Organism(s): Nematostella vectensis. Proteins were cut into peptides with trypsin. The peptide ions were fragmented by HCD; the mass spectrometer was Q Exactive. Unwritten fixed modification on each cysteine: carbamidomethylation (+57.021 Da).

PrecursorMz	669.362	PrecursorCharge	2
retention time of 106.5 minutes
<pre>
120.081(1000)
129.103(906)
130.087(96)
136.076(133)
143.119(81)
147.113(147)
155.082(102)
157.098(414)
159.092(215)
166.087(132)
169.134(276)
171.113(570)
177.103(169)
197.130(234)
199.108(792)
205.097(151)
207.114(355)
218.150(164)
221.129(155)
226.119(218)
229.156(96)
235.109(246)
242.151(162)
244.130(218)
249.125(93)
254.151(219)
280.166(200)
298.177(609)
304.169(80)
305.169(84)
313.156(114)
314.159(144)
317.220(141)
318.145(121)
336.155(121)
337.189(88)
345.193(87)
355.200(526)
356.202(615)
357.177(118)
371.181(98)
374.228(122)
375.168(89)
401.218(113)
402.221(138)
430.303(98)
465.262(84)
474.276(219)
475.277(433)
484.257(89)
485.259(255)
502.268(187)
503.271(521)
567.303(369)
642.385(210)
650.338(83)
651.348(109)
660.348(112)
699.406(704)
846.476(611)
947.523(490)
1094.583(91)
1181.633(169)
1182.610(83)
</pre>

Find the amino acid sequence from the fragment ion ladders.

Precursor m/z 669.362, charge 2+, neutral mass 1336.709 Da.

y fragments, read from the C-terminus, starting with one water and one proton (19.018):
y1 147.113: +128.095 = K
y2 218.150: +71.037 = A
y3 317.220: +99.070 = V
y4 430.303: +113.083 = L/I
y6 642.385: +212.082 = a gap (could be D + P, in either order)
y7 699.406: +57.021 = G
y8 846.476: +147.070 = F
y9 947.523: +101.047 = T
y10 1094.583: +147.060 = F
y11 1181.633: +87.050 = S
From the final y ion to the whole peptide (MH+): 156.08 = a gap (could be R, or G + V, in either order)

b-ion ladder, read starting at the N-terminus, from a single proton (1.007):
b 157.098: +156.091 = a gap (could be R, or G + V, in either order)
b 244.130: +87.032 = S

Reading, N- to C-terminus: <gap 156.091>SFTFG<gap 212.082>LVAK (unresolved stretches are given as masses). Each L may be isoleucine.

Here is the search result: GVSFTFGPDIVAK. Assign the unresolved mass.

The gap of 156.091 is GV, calculated 156.090.
The gap of 212.082 is PD, calculated 212.080.
Peptide mass: 1336.703 Da (calculated).

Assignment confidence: 99%
Fragment annotation: Imm-F 120.081, a2 129.103, y1-NH3 130.087, y1 147.113, b2 157.098, y2 218.150, b3-H2O 226.119, b3 244.130, y3 317.220, SFT-H2O internal 318.145, SFT internal 336.155, y4 430.303, y9-H2O++ 465.262, y6 642.385, y7 699.406, y8 846.476, y9 947.523, y10 1094.583, y11 1181.633